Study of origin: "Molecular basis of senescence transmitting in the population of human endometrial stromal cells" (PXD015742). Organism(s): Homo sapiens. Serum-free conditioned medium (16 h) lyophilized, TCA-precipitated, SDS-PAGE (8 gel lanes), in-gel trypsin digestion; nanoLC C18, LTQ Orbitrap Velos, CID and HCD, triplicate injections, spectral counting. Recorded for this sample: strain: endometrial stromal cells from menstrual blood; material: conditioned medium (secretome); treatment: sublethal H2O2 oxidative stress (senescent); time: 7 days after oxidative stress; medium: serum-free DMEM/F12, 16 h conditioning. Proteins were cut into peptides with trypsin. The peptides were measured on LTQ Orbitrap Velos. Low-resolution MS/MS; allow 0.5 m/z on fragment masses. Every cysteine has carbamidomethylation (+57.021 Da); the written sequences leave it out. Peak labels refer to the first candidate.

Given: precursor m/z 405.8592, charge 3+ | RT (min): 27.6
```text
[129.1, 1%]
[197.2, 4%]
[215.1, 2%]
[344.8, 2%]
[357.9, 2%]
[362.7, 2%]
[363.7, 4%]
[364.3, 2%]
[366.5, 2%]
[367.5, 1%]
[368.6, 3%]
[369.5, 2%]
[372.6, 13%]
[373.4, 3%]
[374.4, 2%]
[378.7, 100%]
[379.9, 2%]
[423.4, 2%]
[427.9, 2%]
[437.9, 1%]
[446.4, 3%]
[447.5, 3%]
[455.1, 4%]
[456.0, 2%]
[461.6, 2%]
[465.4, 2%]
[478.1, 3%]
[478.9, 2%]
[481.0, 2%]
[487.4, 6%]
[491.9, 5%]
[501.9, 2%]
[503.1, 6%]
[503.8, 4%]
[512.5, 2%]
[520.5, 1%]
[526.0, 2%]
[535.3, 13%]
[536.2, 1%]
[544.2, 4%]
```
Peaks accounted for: 487.4 = y8++, 503.1 = b4, 364.3 = b6++ +HS, 535.3 = b9++ +IND
Leading candidate: EIEMHSINDK (confident, 98%)
PTMs: none | Monoisotopic mass: 1214.5601 Da | Mass error: -3.6 ppm | Matched intensity: 12% | Cleavages seen: 4 of 9 | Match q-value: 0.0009 | Source protein: 3-ketodihydrosphingosine reductase (KDSR, Q06136) | Precursor neutral mass: 1214.556 Da